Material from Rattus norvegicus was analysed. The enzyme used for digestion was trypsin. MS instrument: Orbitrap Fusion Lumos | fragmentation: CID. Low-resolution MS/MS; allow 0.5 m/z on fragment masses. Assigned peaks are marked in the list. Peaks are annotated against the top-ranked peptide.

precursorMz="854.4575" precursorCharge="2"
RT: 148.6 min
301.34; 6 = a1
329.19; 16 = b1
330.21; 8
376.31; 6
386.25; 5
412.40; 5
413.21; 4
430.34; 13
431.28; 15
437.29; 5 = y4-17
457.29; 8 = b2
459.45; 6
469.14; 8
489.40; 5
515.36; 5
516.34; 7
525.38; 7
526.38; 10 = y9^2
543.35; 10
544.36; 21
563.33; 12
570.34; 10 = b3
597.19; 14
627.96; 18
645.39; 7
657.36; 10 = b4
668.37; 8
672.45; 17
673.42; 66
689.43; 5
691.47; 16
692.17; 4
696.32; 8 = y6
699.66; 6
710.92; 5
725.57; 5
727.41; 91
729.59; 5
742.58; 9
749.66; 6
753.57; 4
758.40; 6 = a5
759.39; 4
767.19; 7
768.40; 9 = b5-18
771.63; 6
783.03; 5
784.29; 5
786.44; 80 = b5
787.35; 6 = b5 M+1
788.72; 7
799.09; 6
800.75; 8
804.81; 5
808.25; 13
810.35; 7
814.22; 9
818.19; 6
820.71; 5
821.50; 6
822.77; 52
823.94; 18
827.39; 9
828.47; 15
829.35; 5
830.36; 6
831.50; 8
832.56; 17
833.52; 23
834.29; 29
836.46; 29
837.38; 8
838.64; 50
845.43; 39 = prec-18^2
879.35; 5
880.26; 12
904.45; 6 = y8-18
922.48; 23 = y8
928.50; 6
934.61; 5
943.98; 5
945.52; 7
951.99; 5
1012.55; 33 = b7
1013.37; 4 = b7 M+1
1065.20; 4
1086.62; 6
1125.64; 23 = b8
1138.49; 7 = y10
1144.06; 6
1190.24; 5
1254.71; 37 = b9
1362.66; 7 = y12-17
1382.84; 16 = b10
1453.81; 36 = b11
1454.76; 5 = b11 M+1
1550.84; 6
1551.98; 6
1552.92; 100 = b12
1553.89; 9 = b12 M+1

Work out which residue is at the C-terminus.
That is histidine (H).

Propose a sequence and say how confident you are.
[TMT6plex]-VQLSEPELEQAVH
Conf.: 99%

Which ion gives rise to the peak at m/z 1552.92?
The peak at m/z 1552.92 comes from b12, that is, the first 12 residues (VQLSEPELEQAV), charge 1+.

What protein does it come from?
Translational activator of cytochrome c oxidase 1 (Taco1, B2RYT9), residues 264 to 276.

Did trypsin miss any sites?
No site was missed.